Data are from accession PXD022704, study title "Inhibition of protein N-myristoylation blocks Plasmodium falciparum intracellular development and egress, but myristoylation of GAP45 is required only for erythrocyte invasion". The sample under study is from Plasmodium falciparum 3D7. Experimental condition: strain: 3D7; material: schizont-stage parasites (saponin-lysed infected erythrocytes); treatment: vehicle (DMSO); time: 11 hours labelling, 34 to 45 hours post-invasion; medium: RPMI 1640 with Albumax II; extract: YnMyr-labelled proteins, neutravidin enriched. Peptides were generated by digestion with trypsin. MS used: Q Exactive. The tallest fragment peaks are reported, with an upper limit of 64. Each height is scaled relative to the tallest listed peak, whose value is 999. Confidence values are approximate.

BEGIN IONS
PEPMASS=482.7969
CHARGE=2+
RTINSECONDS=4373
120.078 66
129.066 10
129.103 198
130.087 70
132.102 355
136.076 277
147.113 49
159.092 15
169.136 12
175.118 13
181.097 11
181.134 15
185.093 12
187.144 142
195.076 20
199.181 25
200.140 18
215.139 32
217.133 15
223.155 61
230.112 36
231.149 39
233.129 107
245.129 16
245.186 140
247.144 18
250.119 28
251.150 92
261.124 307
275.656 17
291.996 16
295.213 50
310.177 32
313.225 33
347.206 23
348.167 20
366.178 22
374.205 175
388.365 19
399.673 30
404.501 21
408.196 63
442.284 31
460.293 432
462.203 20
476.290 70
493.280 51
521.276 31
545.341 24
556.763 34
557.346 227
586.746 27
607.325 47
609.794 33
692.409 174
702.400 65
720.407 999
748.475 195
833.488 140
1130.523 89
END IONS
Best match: KAIFPYIL [confident]
Modifications: none
Elemental formula: C50H77N9O10
Precursor error: -0.1 ppm
Backbone bonds with an ion: 6 of 7
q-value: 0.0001
From protein: 3-oxo-5-alpha-steroid 4-dehydrogenase, putative (PF3D7_1135900, Q8II05)
Location: 289-296
Taxon: Plasmodium falciparum
Order not shown by the fragments: K1-A2
Marked peaks:
132.102 y1
245.186 y2
200.140 b2
313.225 b3
460.293 b4
557.346 b5
720.407 b6
833.488 b7
295.213 b3-H2O
442.284 b4-H2O
702.400 b6-H2O
692.409 a6
217.133 int. FP-CO
233.129 int. PY-CO
245.129 int. FP
261.124 int. PY
374.205 int. PYI
521.276 int. IFPY
120.078 immonium F
136.076 immonium Y